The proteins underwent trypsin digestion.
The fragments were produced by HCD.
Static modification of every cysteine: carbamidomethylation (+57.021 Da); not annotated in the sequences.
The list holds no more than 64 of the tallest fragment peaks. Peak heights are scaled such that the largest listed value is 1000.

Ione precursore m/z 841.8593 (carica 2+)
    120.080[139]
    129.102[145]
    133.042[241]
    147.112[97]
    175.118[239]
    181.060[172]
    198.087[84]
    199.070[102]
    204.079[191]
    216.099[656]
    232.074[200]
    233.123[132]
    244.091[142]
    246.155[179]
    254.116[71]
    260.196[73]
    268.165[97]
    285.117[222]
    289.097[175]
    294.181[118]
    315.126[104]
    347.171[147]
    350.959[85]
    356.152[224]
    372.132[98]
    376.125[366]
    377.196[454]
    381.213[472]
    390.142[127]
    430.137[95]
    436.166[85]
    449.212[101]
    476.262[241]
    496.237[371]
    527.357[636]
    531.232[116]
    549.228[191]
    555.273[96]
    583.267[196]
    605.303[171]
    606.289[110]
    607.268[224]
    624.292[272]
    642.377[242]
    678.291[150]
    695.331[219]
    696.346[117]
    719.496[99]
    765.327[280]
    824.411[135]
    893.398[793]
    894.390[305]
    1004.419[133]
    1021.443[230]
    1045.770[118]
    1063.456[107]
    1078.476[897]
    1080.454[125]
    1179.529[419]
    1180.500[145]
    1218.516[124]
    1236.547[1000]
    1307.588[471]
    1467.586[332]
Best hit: SQCAGTGQGACEVMAR [99%]
Calculated mass: 1681.6971 Da | Intensity explained: 56% | Backbone bonds with an ion: 13 of 15 | Measured neutral mass: 1681.704 Da | Stretches of unproven order: S1-Q2, G9-A10
Assignments:
133.042 → immonium C(cam)
175.118 → y1
198.087 → b2-H2O
199.070 → b2-NH3
204.079 → int. CA-CO
216.099 → b2
232.074 → int. CA
246.155 → y2
289.097 → int. QC
376.125 → b3
377.196 → y3
390.142 → int. CAGT
430.137 → b4-NH3
476.262 → y4
531.232 → y10-NH3^2
605.303 → y5
765.327 → y6
893.398 → y8
1004.419 → y9-NH3
1021.443 → y9
1078.476 → y10
1179.529 → y11
1218.516 → y12-H2O
1236.547 → y12
1307.588 → y13
1467.586 → y14